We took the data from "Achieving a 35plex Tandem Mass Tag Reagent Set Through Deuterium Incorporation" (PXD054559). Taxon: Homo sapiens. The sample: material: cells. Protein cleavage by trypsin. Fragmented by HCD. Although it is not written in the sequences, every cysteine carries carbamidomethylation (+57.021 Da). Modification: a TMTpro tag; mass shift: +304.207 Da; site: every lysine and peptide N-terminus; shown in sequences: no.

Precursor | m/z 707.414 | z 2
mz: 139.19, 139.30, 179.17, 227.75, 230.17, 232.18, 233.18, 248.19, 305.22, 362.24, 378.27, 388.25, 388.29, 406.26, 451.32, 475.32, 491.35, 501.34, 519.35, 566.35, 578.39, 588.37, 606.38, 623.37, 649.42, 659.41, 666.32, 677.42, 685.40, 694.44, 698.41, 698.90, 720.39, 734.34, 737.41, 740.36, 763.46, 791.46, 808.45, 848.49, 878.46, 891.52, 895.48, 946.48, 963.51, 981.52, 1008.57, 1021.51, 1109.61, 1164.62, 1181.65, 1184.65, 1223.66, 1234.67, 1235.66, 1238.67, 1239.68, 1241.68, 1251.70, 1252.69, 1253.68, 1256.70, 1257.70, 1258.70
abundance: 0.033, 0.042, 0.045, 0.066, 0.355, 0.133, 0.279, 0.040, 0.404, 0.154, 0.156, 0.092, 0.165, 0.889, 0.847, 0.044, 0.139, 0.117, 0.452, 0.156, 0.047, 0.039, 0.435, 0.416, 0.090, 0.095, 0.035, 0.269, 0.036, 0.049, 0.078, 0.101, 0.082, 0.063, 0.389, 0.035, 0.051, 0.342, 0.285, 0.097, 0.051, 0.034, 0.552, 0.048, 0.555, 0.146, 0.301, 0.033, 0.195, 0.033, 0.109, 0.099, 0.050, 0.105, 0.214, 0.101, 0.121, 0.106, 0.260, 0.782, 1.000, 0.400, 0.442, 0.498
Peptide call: TISANGDK
Reliability: 0.99
Mods: only the fixed ones; Intensity explained: 54%; Cleavages seen: 7 of 7; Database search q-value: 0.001; Protein match: 60 kDa heat shock protein, mitochondrial (HSPD1, P10809); Residues: 173-180; Neutral mass: 1412.813 Da; Cleavage: one end was not made by the enzyme
Fragment assignments: 451.32 [y1]; 566.35 [y2]; 623.37 [y3]; 737.41 [y4]; 808.45 [y5]; 895.48 [y6]; 1008.57 [y7]; 406.26 [b1]; 519.35 [b2]; 606.38 [b3]; 677.42 [b4]; 791.46 [b5]; 848.49 [b6]; 963.51 [b7]; 720.39 [y4-NH3]; 878.46 [y6-NH3]; 501.34 [b2-H2O]; 588.37 [b3-H2O]; 659.41 [b4-H2O]; 946.48 [b7-NH3]; 378.27 [a1]; 491.35 [a2]; 578.39 [a3]; 649.42 [a4]; 763.46 [a5]; 698.41 [p-H2O²⁺]; 698.90 [p-NH3²⁺]; 305.22 [intact tag]